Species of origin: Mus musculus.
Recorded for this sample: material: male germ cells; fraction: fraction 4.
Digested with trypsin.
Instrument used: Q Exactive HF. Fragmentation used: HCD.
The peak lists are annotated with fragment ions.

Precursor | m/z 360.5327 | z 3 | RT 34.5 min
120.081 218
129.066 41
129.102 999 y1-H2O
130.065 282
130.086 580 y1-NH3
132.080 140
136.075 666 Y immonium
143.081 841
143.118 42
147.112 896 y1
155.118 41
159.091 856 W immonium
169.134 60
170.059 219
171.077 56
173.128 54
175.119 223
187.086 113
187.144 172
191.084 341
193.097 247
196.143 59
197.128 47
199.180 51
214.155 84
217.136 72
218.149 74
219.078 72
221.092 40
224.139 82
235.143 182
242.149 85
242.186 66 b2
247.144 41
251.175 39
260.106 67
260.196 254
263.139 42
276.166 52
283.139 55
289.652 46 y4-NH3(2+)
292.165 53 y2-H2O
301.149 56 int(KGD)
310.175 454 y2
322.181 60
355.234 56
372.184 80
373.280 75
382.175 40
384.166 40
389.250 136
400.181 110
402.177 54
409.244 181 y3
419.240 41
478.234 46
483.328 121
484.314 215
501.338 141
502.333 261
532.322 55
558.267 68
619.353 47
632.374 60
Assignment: LKGDAWVYK (confidence 95%)
Precursor mass error: -4.5 ppm | Share of listed intensity explained: 44% | Bonds covered: 4 of 8 | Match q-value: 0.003 | Species: Mus musculus | Precursor neutral mass: 1078.576 Da | Order not fixed by the main ion series: L1-K2, G3-W6